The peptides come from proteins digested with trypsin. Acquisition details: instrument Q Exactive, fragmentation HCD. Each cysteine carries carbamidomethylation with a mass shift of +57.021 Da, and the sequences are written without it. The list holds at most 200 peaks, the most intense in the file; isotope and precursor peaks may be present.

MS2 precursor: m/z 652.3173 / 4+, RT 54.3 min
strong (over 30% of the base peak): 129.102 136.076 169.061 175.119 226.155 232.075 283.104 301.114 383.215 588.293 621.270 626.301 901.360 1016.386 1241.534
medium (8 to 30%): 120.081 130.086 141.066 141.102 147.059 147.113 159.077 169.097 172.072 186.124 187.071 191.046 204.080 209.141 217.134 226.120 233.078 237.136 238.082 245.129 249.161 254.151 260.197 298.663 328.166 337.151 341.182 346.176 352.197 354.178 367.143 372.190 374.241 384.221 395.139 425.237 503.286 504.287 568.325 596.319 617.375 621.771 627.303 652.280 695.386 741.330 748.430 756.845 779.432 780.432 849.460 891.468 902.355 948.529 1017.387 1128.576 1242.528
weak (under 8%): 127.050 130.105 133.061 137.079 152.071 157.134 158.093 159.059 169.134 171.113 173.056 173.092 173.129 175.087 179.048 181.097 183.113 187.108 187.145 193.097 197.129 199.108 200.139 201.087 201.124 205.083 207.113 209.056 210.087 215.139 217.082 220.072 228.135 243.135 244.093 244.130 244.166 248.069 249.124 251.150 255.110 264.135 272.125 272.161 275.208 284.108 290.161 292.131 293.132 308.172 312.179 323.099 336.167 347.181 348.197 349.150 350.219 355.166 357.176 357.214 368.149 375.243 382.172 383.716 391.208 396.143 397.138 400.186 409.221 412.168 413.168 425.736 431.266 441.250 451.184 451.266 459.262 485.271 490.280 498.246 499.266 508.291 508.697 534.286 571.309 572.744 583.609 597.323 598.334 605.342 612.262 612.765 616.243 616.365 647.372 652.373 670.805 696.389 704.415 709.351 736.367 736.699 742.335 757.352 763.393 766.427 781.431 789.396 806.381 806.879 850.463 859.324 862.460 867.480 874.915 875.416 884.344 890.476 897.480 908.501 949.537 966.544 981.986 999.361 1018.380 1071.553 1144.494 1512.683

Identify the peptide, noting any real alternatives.
1. EGNVPFTLHVATVPKN[+0.9840]CDGADAHR 99%

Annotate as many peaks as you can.
120.081,Imm-F
158.093,y(1)-NH3
159.077,a(2)
169.061,b(2)-H2O
175.119,y(1)
187.071,b(2)
244.093,internal DGA
254.151,internal VAT-H2O
272.161,internal VAT
283.104,b(3)-H2O
284.108,b(3)-H2O iso1
301.114,b(3)
308.172,internal HVA
312.179,y(2)
328.166,internal PFT-H2O
341.182,internal PKN[+0.9840]
346.176,internal PFT
347.181,internal PFT iso1
350.219,internal LHV
352.197,internal TLH
372.190,a(4)
383.215,y(3)
384.221,y(3) iso1
400.186,b(4)
409.221,internal HVAT
451.184,y(8)++
451.266,internal TLHV
459.262,internal PFTL
498.246,y(4)
499.266,internal FTLH
508.697,y(9)++
572.744,y(10)++
583.609,y(16)+++
596.319,internal PFTLH
597.323,internal PFTLH iso1
612.262,y(11)-H2O++
612.765,y(11)-H2O++ iso1
616.243,internal PKN[+0.9840]CD
621.270,y(11)++
621.771,y(11)++ iso1
626.301,y(6)
627.303,y(6) iso1
670.805,y(12)++
695.386,internal PFTLHV
696.389,internal PFTLHV iso1
736.367,y(20)+++
736.699,y(20)+++ iso1
741.330,y(7)
742.335,y(7) iso1
756.845,y(14)++
757.352,y(14)++ iso1
806.381,y(15)++
806.879,y(15)++ iso1
874.915,y(16)++
875.416,y(16)++ iso1
901.360,y(8)
902.355,y(8) iso1
981.986,y(18)++
999.361,y(9)-NH3
1016.386,y(9)
1017.387,y(9) iso1
1241.534,y(11)
1242.528,y(11) iso1
1512.683,y(14)

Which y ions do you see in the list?
y1, y2, y3, y4, y6, y7, y8, y9, y10, y11, y12, y14, y15, y16, y18 and y20.